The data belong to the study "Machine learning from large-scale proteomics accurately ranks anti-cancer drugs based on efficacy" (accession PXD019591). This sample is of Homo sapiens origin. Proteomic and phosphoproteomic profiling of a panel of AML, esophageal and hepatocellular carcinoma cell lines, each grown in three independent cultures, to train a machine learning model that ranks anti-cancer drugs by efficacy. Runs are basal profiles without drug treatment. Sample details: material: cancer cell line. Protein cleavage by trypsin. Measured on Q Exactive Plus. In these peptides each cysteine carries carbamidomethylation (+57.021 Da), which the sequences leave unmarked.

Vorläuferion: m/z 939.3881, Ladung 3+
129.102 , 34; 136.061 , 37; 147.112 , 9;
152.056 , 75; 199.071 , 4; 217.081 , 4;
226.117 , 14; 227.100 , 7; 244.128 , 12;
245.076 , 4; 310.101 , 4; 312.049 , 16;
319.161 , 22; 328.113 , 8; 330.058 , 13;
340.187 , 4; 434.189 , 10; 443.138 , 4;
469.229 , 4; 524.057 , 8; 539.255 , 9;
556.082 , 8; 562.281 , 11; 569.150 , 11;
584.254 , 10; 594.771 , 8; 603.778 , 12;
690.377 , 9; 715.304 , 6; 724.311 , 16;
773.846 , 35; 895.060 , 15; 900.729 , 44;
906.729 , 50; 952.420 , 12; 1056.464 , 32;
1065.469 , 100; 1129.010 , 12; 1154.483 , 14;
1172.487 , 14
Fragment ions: 147.112 = y1 +K | 319.161 = y3 +GD | 434.189 = y4 +D | 562.281 = y5 +K | 690.377 = y6 +K | 539.255 = y9^2 +EEE | 603.778 = y10^2 +E | 217.081 = b2 +ES | 1172.487 = b10 | 129.102 = y1-H2O | 244.128 = y2-H2O | 594.771 = y10-H2O^2 | 724.311 = y13-H3PO4^2 | 773.846 = y14-H3PO4^2 | 952.420 = y17-H3PO4^2 | 1065.469 = y19-H3PO4^2 | 199.071 = b2-H2O | 328.113 = b3-H2O | 443.138 = b4-H2O | 1154.483 = b10-H2O | 906.729 = precursor-H3PO4^3 | 227.100 = internal-PE | 245.076 = internal-ED | 340.187 = internal-PEI | 469.229 = internal-PEIE | 584.254 = internal-PEIED
Interpretation: ESEDKPEIEDVGS[+79.9663]DEEEEKKDGDK, confident, 99%
PTMs: phosphorylation on S13
Chemical formula: C110H175N28O56P
Mass error: -0.7 ppm
Matched intensity: 59%
Backbone bonds with an ion: 9 of 23
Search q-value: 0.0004
From protein: Heat shock protein HSP 90-alpha (HSP90AA1, P07900)
Neutral mass: 2815.142 Da
Residues whose order the peaks leave open: E1-S2, E3-D10, V11-D14, G22-D23